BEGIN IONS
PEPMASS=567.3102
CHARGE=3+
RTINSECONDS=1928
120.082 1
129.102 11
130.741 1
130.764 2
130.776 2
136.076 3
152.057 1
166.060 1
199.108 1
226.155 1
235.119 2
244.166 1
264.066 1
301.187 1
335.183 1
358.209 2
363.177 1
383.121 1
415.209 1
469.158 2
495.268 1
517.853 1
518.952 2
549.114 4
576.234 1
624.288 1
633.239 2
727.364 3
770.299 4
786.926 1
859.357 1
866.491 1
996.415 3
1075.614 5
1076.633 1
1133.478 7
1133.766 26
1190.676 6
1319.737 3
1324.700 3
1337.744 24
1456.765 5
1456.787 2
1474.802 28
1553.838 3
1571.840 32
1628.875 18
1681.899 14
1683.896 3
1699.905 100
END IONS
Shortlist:
  AGPHFNPLSRKHGGPK	99%
Molecular formula: C76H118N26O19; Calculated mass: 1698.9067 Da; Precursor error: +1.2 ppm; Share of listed intensity explained: 62%; Cleavages seen: 10 of 15; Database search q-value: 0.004; Protein match: Superoxide dismutase [Cu-Zn] (SOD1, P00441); Position in protein: 61-76; Species: Homo sapiens; Precursor neutral mass: 1698.909 Da; Order taken from the database: G2-P3, P7-L8, S9-K11, P15-K16
What each peak is: immonium F = 120.082, y1-H2O = 129.102, y2-H2O = 226.155, y2 = 244.166, y3 = 301.187, a4 = 335.183, y4 = 358.209, b4 = 363.177, y5 = 495.268, b6 = 624.288, y8 = 866.491, y10 = 1076.633, y11 = 1190.676, y12-H2O = 1319.737, b12-H2O = 1324.700, y12 = 1337.744, b14 = 1456.765, y13-H2O = 1456.787, y13 = 1474.802, y15 = 1628.875, p = 1699.905
Another precursor seems to contribute: HHDQDHPTF (2+), giving b5 = 633.239, b6 = 770.299, y7 = 859.357, y8 = 996.415

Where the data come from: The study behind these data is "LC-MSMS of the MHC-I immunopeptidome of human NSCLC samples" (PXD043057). The material is from Homo sapiens. Sample conditions: material: lung tumor tissue; clinical group: non-small cell lung carcinoma; extract: MHC class I immunoprecipitation (W6/32), eluted peptides. The peptides went into the measurement without being digested by a protease. These spectra were measured on orbitrap.